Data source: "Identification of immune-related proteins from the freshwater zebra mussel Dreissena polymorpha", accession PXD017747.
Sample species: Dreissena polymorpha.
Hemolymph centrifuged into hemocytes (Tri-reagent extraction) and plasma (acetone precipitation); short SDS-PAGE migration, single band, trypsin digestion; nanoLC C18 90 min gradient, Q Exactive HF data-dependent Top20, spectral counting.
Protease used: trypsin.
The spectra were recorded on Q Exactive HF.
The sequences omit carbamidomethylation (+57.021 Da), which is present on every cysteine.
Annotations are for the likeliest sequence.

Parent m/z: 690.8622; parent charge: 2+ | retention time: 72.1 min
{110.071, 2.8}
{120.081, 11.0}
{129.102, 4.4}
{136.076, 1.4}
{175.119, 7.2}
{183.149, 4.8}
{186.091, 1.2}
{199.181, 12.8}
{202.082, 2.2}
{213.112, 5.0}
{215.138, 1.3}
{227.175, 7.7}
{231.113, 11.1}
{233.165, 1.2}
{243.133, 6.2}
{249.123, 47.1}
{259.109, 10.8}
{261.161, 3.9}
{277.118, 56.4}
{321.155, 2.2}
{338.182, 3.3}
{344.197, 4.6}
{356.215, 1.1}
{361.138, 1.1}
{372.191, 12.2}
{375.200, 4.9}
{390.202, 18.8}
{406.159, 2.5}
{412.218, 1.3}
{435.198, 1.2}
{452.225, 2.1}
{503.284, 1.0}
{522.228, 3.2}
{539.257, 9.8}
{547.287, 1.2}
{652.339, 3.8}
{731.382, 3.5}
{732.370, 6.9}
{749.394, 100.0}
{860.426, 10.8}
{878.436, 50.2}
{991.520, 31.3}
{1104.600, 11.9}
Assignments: 749.394 [y6], 277.118 [b2], 878.436 [y7], 249.123 [a2], 991.520 [y8], 390.202 [b3], 199.181 [internal-LI-CO], 372.191 [b3-H2O], 1104.600 [y9], 120.081 [imm(F)], 860.426 [y7-H2O], 259.109 [b2-H2O], 539.257 [y4], 227.175 [internal-LI], 175.119 [y1], 732.370 [y6-NH3], 243.133 [internal-IE], 375.200 [y6++], 261.161 [internal-FL], 652.339 [y5], 731.382 [y6-H2O], 338.182 [y2], 522.228 [y4-NH3], 321.155 [y2-NH3], 202.082 [internal-SN], 452.225 [y3], 136.076 [imm(Y)], 215.138 [internal-IE-CO], 412.218 [internal-PISN], 435.198 [y3-NH3], 233.165 [internal-FL-CO], 503.284 [b4]
Peptide: EFLIEPISNYR
Posterior probability: 99%
Modified residues: none
Molecular formula: C64H97N15O19
Monoisotopic mass: 1379.7085 Da
Precursor error: +1.0 ppm
Share of listed intensity explained: 92%
Cleavages seen: 9 of 10
Source protein: Myosin motor domain-containing protein (DPMN_026642, A0A9D4RDQ0)
Position in protein: 199-209
Species: Dreissena polymorpha
Neutral mass: 1379.710 Da
Order not fixed by the main ion series: E1-F2